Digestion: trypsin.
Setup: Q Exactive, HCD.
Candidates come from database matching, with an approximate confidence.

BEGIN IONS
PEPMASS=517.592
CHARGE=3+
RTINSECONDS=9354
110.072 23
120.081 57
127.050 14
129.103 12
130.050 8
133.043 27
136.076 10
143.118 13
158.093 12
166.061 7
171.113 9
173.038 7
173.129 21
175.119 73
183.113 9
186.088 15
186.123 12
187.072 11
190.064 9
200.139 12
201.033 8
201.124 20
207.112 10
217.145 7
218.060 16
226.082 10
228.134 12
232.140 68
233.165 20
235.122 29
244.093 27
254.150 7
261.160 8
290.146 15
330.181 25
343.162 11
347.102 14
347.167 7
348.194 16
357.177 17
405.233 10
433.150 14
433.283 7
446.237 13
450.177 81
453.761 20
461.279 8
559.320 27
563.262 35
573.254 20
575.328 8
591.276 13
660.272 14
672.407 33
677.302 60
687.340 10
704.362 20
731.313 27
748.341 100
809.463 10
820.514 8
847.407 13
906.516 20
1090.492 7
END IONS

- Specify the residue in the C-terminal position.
  Arginine, i.e. R.

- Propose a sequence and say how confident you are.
  ISFINEVANIC[+57.0215]DR - near certain, 99%

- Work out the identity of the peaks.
  120.081 = imm F | 133.043 = imm C(cam) | 143.118 = internal VA-CO | 158.093 = y1-NH3 | 171.113 = internal VA | 173.129 = a2 | 175.119 = y1 | 183.113 = b2-H2O | 186.088 = internal AN | 200.139 = internal IN-CO | 201.124 = b2 | 226.082 = internal NE-H2O | 228.134 = internal IN | 233.165 = internal FI-CO | 244.093 = internal NE | 261.160 = internal FI | 290.146 = y2 | 330.181 = b3-H2O | 343.162 = internal NEV | 348.194 = b3 | 357.177 = internal INE | 433.150 = y3-NH3 | 433.283 = a4 | 450.177 = y3 | 461.279 = b4 | 563.262 = y4 | 660.272 = y5-NH3 | 677.302 = y5 | 687.340 = b6-NH3 | 704.362 = b6 | 731.313 = y6-NH3 | 748.341 = y6 | 847.407 = y7 | 1090.492 = y9

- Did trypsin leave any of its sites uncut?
  No missed cleavages.

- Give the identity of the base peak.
  You are looking at y6 at m/z 748.341, which corresponds to the last 6 residues (ANICDR), charge 1+.